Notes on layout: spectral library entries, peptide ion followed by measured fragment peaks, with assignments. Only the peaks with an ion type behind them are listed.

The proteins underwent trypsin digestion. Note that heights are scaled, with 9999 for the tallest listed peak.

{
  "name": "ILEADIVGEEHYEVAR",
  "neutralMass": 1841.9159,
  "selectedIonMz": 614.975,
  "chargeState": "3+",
  "mz": [316.111,356.211,429.193,474.257,542.279,594.778,609.304,637.321,774.382,903.422,1089.493,1301.649,1416.663,1487.701,1598.736,1616.746,1729.834],
  "RelativeIntensity": [1466,497,2175,788,669,2541,489,1161,1737,743,1695,1232,3506,5063,2927,9999,2751],
  "annotation": ["EAD internal","b3","LEAD internal","y4","b5","y10++","prec-NH3+++","y5","y6","y7","y9","y11","y12","y13","y14-H2O","y14","y15"]
}
Probability: 0.99